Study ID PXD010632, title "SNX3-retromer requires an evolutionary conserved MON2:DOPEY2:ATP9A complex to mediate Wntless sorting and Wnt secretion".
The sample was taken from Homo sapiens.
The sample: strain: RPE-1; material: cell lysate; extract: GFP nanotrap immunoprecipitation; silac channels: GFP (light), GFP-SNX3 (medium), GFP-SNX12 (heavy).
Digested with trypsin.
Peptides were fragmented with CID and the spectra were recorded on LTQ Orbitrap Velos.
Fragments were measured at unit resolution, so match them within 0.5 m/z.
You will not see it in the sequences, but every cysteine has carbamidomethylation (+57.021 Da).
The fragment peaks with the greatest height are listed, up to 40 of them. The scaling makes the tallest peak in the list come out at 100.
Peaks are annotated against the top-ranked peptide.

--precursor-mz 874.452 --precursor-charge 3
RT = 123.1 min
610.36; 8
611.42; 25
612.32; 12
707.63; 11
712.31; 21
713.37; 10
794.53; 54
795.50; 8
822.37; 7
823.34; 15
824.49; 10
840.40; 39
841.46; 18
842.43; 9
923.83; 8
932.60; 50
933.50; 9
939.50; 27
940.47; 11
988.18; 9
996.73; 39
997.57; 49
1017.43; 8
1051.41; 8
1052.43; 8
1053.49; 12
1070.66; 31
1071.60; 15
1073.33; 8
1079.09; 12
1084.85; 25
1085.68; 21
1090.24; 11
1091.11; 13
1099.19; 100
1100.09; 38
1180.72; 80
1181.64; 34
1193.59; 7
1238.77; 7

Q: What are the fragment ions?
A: 1099.19 y19^2+, 1180.72 y20^2+, 794.53 y14^2+, 932.60 y16^2+, 840.40 y7, 1070.66 y18^2+, 939.50 y8, 611.42 y5, 712.31 y6, 841.46 y7 iso1, 823.34 y7-17, 612.32 y5 iso1, 940.47 y8 iso1, 1090.24 y19-18^2+, 713.37 y6 iso1, 824.49 y7-17 iso1, 988.18 y17-18^2+, 1052.43 y9, 1017.43 b8-17, 822.37 y7-18

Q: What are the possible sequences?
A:
* FNYGFEYLGVQDK(+8.01)LVQTPLTDR(+10.01) (confidence 0.99)

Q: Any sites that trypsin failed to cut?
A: None were missed.